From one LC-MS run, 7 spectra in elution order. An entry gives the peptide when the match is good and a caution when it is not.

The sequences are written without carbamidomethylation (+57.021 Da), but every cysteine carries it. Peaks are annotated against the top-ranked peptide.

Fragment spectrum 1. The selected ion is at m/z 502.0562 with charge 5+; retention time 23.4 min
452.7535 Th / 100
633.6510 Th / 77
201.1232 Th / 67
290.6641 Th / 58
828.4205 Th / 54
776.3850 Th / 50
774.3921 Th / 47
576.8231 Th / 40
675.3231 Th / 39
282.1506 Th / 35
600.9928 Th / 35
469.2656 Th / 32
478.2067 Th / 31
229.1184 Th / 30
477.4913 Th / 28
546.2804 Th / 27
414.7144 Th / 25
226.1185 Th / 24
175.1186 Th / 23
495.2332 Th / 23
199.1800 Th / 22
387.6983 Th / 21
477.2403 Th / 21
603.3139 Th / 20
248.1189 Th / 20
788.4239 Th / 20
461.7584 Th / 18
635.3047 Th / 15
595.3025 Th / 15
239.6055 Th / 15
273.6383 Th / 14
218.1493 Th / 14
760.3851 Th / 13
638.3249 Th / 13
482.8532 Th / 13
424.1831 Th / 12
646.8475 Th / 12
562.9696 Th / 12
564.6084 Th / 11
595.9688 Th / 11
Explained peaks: y1 at 175.1186, b2-H2O at 226.1185, b4-NH3++ at 239.6055, b4++ at 248.1189, y7++ at 414.7144, b4-NH3 at 478.2067, b4 at 495.2332, y10++ at 576.8231, y5 at 603.3139, y16+++ at 633.6510, y14-H3PO4++ at 788.4239, y7 at 828.4205
Best match: KDHNIPQES(ph)PKPVKPQGELER
Estimated probability: 90%
Competing matches: n/a
PTMs: phosphorylation on S9; Molecular formula: C105H173N32O37P; Share of listed intensity explained: 32%; Observed mass: 2505.245 Da

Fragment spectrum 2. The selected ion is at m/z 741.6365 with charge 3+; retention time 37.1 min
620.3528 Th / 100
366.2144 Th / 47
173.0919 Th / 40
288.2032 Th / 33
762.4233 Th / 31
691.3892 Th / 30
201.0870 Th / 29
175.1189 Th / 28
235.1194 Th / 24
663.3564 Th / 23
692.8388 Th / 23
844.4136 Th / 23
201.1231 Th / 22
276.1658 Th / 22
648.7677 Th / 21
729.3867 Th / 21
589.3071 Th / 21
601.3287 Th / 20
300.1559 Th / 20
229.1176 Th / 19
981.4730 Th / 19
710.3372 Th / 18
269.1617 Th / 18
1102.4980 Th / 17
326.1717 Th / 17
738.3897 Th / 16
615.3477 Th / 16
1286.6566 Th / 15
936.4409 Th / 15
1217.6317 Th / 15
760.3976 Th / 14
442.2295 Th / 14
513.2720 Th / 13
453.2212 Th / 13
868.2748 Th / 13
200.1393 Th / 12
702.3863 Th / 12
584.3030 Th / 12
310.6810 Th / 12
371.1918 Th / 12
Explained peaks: a2 at 173.0919, b2 at 201.0870, y2 at 269.1617, y3 at 366.2144, y7 at 710.3372, y9 at 936.4409
Best match: AEDSYTSQHTS(ph)PESEGAPHL
Estimated probability: 60%
Competing matches: AEDSYTSQHT(ph)SPESEGAPHL, 5%; AEDS(ph)YTSQHTSPESEGAPHL, 5%; AEDSY(ph)TSQHTSPESEGAPHL, 5%
Observed mass: 2221.888 Da

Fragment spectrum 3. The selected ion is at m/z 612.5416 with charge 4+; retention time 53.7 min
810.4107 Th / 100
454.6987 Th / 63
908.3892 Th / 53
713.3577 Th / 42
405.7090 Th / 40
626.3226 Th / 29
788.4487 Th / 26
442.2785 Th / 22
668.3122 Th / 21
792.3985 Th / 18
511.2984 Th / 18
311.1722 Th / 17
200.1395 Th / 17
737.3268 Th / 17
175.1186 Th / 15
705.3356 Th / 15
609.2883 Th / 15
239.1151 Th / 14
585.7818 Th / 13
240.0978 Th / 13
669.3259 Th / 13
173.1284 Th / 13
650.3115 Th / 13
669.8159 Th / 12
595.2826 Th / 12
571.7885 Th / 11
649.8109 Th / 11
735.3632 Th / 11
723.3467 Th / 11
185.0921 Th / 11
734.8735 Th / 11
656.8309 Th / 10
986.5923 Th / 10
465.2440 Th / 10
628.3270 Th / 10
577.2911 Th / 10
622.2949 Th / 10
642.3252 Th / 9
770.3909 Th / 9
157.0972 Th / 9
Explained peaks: internal-PS-CO at 157.0972, y1 at 175.1186, internal-PS at 185.0921, internal-KA at 200.1395, y8-H3PO4++ at 405.7090, y4 at 442.2785, y8++ at 454.6987, y5-H3PO4 at 511.2984, b11++ at 585.7818, y17+++ at 609.2883, b6 at 622.2949, y6-H3PO4 at 626.3226, b12++ at 642.3252, y7-H3PO4 at 713.3577, b7 at 737.3268, b15++ at 770.3909, y8-H3PO4 at 810.4107, y8 at 908.3892
Best match: LGDQHADKAFSIQGAPSDS(ph)GPLR
Estimated probability: 99%
Competing matches: n/a
PTMs: phosphorylation on S19; Molecular formula: C101H160N31O38P; Share of listed intensity explained: 63%; Observed mass: 2446.137 Da

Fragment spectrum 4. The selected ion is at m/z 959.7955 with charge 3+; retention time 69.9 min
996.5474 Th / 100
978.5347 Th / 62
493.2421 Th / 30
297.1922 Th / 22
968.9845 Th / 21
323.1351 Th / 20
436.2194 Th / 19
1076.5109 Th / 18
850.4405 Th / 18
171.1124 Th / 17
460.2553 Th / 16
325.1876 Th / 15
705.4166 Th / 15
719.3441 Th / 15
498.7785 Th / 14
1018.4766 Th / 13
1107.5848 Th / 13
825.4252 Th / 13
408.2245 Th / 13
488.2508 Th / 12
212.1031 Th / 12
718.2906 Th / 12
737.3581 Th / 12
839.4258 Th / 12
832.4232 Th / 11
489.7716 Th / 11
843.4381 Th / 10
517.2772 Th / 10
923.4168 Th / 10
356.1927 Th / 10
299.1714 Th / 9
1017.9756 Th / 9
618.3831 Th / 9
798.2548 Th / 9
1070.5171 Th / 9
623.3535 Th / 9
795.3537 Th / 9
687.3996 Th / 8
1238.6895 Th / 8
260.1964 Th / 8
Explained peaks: b2 at 171.1124, internal-GPG at 212.1031, y2 at 260.1964, b3 at 299.1714, internal-GPGL at 325.1876, b4 at 356.1927, b5-NH3 at 436.2194, internal-PGLGY at 488.2508, y10-H2O++ at 489.7716, b6-NH3 at 493.2421, y10++ at 498.7785, y6 at 618.3831, b7 at 623.3535, y7-H2O at 687.3996, y7 at 705.4166, b9-H2O at 825.4252, b9 at 843.4381, y19-H3PO4++ at 968.9845, y10-H2O at 978.5347, y10 at 996.5474, y19++ at 1017.9756, y19++ isotope at 1018.4766, y11-NH3 at 1107.5848
Best match: GLQGPGLGYPTSS(ph)TEDLQPGHSSASLIK
Estimated probability: 25%
Competing matches: GLQGPGLGYPTS(ph)STEDLQPGHSSASLIK, 25%; GLQGPGLGYPTSST(ph)EDLQPGHSSASLIK, 20%; GLQGPGLGYPT(ph)SSTEDLQPGHSSASLIK, 15%
Observed mass: 2876.365 Da

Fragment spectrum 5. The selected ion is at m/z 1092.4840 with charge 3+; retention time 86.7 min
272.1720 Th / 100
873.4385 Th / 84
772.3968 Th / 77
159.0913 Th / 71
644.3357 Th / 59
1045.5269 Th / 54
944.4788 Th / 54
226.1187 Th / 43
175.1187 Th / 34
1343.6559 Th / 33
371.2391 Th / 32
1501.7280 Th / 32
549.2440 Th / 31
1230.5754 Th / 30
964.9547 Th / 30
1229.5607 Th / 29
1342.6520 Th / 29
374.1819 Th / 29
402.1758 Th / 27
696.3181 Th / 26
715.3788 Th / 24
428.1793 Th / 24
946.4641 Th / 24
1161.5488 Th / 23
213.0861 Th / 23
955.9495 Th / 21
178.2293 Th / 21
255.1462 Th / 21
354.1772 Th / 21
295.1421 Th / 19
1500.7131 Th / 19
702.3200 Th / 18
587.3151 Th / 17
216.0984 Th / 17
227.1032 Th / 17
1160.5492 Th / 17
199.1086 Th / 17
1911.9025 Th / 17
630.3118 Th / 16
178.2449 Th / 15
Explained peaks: immonium W at 159.0913, y1 at 175.1187, b3 at 216.0984, internal-PQ at 226.1187, y2-NH3 at 255.1462, y2 at 272.1720, internal-FF at 295.1421, internal-PQQ at 354.1772, y3 at 371.2391, a4 at 374.1819, b4 at 402.1758, internal-PSQD at 428.1793, b5 at 549.2440, y5 at 587.3151, y6 at 644.3357, b6 at 696.3181, y7 at 715.3788, y8 at 772.3968, y9 at 873.4385, y10 at 944.4788, y11 at 1045.5269, y12 at 1160.5492, y12 isotope at 1161.5488, y13-H3PO4 at 1229.5607, y14-H3PO4 at 1342.6520, y14-H3PO4 isotope at 1343.6559, y16-H3PO4 at 1500.7131, y16-H3PO4 isotope at 1501.7280
Best match: SGAWFFGSGPQQPSQDGTLS(ph)DTATGAGSEVPR
Estimated probability: 95%
Competing matches: n/a
PTMs: phosphorylation on S20; Molecular formula: C137H204N39O53P; Share of listed intensity explained: 81%; Observed mass: 3274.430 Da

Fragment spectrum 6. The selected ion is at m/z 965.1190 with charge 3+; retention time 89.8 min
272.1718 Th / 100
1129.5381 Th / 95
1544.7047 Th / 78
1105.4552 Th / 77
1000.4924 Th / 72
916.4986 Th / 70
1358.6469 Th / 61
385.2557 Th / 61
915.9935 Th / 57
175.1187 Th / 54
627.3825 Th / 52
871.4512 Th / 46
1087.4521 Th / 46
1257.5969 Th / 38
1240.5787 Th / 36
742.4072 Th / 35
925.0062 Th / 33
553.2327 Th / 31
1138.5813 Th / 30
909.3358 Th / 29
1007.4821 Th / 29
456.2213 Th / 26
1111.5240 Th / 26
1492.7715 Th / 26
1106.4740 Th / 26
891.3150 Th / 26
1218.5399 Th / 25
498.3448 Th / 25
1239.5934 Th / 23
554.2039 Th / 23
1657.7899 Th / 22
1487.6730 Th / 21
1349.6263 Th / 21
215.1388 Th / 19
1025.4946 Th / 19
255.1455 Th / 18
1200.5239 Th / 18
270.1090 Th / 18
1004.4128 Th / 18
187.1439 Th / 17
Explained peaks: y1 at 175.1187, internal-LT-CO at 187.1439, internal-LT at 215.1388, y2-NH3 at 255.1455, y2 at 272.1718, y3 at 385.2557, b4-H3PO4 at 456.2213, y4 at 498.3448, b9-H2O++ at 553.2327, y5 at 627.3825, y6 at 742.4072, y7 at 871.4512, b7-H2O at 891.3150, b7 at 909.3358, y8 at 1000.4924, b8-H2O at 1004.4128, b9-H3PO4 at 1025.4946, b9-H2O at 1105.4552, y9-H2O at 1111.5240, y9 at 1129.5381, b10-H3PO4 at 1138.5813, b10-H2O at 1218.5399, y10-H2O at 1239.5934, y10-NH3 at 1240.5787, y10 at 1257.5969, b11 at 1349.6263, y11 at 1358.6469, y12 at 1487.6730, y13 at 1544.7047, y14 at 1657.7899
Best match: ESRT(ph)PEELTILGETQEEEDEILPR
Estimated probability: 60%
Competing matches: ES(ph)RTPEELTILGETQEEEDEILPR, 40%
Observed mass: 2892.335 Da

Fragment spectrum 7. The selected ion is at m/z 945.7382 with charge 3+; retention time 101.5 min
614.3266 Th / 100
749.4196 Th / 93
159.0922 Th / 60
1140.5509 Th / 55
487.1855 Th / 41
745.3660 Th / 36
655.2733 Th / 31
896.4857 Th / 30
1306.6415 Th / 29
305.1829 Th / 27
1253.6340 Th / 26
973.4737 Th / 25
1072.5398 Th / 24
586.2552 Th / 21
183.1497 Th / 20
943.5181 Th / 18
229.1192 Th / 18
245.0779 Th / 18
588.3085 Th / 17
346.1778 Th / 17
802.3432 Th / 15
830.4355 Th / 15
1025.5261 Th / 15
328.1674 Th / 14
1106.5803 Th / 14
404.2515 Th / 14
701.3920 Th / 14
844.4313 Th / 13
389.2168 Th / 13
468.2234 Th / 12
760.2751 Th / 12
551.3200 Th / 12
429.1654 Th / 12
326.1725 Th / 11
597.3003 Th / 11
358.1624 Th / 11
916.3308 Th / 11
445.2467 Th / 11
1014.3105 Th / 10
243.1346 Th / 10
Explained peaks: y3 at 305.1829, internal-FPT-H2O at 328.1674, internal-FPT at 346.1778, internal-IDE at 358.1624, y4 at 404.2515, b4-H3PO4 at 429.1654, internal-PTFV at 445.2467, y5 at 551.3200, y7 at 749.4196, y8 at 896.4857, y9 at 1025.5261, y10 at 1140.5509, y11 at 1253.6340
Best match: ES(ph)ETFSDSS(ph)PIEIIDEFPTFVSAK
Estimated probability: 20%
Competing matches: ESETFS(ph)DSS(ph)PIEIIDEFPTFVSAK, 20%; ESET(ph)FSDSS(ph)PIEIIDEFPTFVSAK, 15%; ESETFSDS(ph)S(ph)PIEIIDEFPTFVSAK, 15%
Observed mass: 2834.193 Da

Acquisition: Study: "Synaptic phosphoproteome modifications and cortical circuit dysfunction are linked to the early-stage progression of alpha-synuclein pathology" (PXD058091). Taxonomy: Mus musculus. Sample details: strain: C57; material: sensorimotor cortex homogenate; treatment: monomeric alpha-synuclein (control); time: 3 months post-injection; extract: phosphopeptide enrichment (PolyMAC). Proteins were digested with trypsin. The instrument in this experiment was Orbitrap Fusion Lumos; ions were fragmented by HCD.